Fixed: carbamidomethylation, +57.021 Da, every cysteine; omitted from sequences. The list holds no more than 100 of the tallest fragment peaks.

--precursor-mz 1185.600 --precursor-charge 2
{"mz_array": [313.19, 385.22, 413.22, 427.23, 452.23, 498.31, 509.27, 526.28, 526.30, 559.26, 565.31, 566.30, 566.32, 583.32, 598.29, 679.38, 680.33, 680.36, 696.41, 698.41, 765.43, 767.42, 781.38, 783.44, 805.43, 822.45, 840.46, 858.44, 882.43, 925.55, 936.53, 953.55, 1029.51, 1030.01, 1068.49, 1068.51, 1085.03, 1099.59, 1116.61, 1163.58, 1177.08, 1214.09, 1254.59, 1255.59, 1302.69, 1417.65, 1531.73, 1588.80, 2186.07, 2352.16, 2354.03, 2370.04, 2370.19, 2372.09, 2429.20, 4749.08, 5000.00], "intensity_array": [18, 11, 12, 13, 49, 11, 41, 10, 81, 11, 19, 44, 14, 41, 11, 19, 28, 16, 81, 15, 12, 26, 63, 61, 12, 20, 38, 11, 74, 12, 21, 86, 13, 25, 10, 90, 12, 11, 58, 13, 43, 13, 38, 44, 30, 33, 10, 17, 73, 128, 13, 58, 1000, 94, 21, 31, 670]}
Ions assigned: precursor at 2370.19, y9 at 1068.51, b10 at 953.55, b7 at 696.41, y8 at 882.43, y7 at 781.38, b8 at 783.44, b11 at 1116.61, y4 at 452.23, y10+i at 1255.59, b6-NH3 at 566.30, precursor-NH3(2+) at 1177.08, b6 at 583.32, b9 at 840.46, y10 at 1254.59, y11 at 1417.65, b12 at 1302.69, y6 at 680.33, b10-NH3 at 936.53, b9-H2O at 822.45, y5 at 565.31, b7-NH3 at 679.38, b8-H2O at 765.43, a10 at 925.55, b4 at 413.22, b11-NH3 at 1099.59, a4 at 385.22
Peptide: VAQNVALSGIYWWTTDIGGYR
Confidence: 99%
Alternatives: n/a
Formula: C110H160N28O31 | Share of listed intensity explained: 58% | Cleavages seen: 13 of 20 | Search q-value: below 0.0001 | Residues whose order the peaks leave open: V1-N4, V5-A6, G18-R21

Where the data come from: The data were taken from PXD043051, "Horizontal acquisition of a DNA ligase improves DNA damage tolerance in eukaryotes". Sample origin: Adineta vaga. Conditions of this sample: material: whole animal soluble protein extract. The peptides come from proteins digested with trypsin. Source instrument: timsTOF Pro.